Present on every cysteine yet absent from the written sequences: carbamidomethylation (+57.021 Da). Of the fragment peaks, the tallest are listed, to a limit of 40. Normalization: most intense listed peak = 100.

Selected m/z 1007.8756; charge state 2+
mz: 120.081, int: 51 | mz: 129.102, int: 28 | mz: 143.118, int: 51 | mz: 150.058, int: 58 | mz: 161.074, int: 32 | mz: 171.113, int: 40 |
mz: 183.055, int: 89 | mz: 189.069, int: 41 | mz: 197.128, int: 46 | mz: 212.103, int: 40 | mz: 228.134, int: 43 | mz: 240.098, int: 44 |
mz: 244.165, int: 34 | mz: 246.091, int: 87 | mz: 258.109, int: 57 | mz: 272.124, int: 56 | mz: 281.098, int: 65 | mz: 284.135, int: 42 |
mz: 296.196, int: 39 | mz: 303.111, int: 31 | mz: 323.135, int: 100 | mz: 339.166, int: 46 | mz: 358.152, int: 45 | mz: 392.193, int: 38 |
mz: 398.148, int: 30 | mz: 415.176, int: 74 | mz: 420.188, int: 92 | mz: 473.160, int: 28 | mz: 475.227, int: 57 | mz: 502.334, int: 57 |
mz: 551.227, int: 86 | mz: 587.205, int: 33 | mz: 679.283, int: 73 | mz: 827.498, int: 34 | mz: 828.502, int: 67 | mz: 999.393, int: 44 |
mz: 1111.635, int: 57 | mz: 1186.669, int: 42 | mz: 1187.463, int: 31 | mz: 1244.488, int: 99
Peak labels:
y1	150.058
internal GMG	246.091
y2	281.098
internal GMGG	303.111
b3-H2O	323.135
b4-H2O	420.188
b5-H2O	551.227
b7-H2O	679.283
b11	999.393
b13	1187.463
b14	1244.488
First choice: EPNPMAGMGGGMGGMGGMGGMM
Probability: 60%
Neutral mass: 2013.737 Da

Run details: Species in the dataset: Spodoptera frugiperda and Trichoplusia ni. Sample conditions: strain: Sf21; material: cells; extract: tryptic peptides, high pH reversed-phase prefractionated; method: MaxQuant Andromeda peak list, HCD FTMS. Peptides were generated by digestion with trypsin. Fragment m/z values are singly charged equivalents where a charge could be assigned, and as recorded otherwise.